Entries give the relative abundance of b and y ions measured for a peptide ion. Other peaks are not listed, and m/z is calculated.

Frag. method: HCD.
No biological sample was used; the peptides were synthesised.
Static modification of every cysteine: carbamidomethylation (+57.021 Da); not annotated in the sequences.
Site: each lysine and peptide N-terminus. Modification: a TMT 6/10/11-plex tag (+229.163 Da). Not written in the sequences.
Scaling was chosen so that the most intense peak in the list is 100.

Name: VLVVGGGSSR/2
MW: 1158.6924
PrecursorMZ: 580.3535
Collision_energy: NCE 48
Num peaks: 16
175.119 68 y1
262.151 14 y2
329.239 97 b1
349.183 3 y3
406.204 6 y4
442.323 100 b2
463.226 7 y5
520.247 18 y6
541.391 75 b3
619.316 20 y7
640.460 15 b4
697.481 6 b5
718.384 15 y8
754.502 6 b6
811.524 4 b7
831.468 21 y9

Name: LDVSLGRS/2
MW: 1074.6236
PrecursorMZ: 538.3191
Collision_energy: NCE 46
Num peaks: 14
106.050 3 y1
262.151 4 y2
319.172 6 y3
343.254 15 b1
432.257 11 y4
458.281 100 b2
485.798 3 b7 2+
519.289 8 y5
557.350 42 b3
618.357 49 y6
644.382 57 b4
733.384 9 y7
757.466 6 b5
814.487 7 b6

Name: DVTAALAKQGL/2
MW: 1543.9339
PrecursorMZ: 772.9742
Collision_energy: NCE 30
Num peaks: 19
317.182 4 y3
345.197 78 b1
444.266 52 b2
545.313 40 b3
600.879 9 y10 2+
614.887 97 b8 2+
616.350 42 b4
674.440 41 y4
678.916 100 b9 2+
687.387 53 b5
707.427 45 b10 2+
745.477 48 y5
800.472 42 b6
858.561 28 y6
871.509 32 b7
929.598 38 y7
1000.635 29 y8
1101.683 45 y9
1200.751 22 y10

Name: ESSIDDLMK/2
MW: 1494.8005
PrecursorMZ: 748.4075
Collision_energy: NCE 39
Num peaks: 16
359.213 54 b1
376.276 88 y1
446.245 22 b2
507.316 32 y2
533.277 33 b3
620.400 66 y3
646.361 13 b4
735.427 47 y4
761.388 53 b5
850.454 23 y5
876.415 100 b6
963.538 6 y6
989.499 25 b7
1050.570 7 y7
1120.539 14 b8
1137.602 25 y8

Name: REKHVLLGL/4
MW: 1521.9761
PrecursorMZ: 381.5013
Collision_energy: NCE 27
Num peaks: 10
132.102 11 y1
189.123 8 y2
337.215 7 b4 3+
370.238 22 b5 3+
407.933 53 b6 3+
445.627 36 b7 3+
464.634 100 b8 3+
505.319 3 b4 2+
554.853 5 b5 2+
611.395 6 b6 2+